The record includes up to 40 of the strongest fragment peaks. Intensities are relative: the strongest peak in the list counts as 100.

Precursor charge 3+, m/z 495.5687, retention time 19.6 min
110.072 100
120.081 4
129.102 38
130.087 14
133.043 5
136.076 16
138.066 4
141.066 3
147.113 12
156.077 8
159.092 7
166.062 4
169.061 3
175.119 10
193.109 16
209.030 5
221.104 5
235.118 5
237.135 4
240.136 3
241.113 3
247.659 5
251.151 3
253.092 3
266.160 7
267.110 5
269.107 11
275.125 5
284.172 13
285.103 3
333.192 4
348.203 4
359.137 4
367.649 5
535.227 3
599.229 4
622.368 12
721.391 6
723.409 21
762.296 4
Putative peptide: ANM[+15.9949]HEYTGAPLHK
Match probability: 98%
Mods: oxidation on M3
Elemental formula: C64H97N19O20S
Calculated monoisotopic mass: 1483.6878 Da
Precursor mass error: -2.4 ppm
Matched intensity: 68%
Cleavages seen: 6 of 12
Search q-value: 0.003
Precursor neutral mass: 1483.684 Da
Termini: one end was not made by the enzyme
Marked peaks: immonium H 110.072, y1-18 129.102, y7 723.409, immonium Y 136.076, y1-17 130.087, y2 284.172, y6 622.368, y1 147.113, y2-18 266.160, y4(2+) 247.659, int(HE) 267.110, int(PLH) 348.203, b5 599.229, b6 762.296, int(M[+15.9949]H) 285.103, b5-64 535.227, b2-17 169.061, int(LH) 251.151

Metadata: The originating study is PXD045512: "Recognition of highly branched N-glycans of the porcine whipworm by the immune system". The biological material was derived from Trichuris suis. The study characterises N-glycans of the porcine whipworm Trichuris suis and tests their recognition by lectins, C-reactive protein and infected pig sera using a natural glycan microarray. The deposited LC-MS/MS run is a proteomic identification of a selected SDS-PAGE gel band from worm material. The proteins had been digested by trypsin. Analysis was carried out on Q Exactive.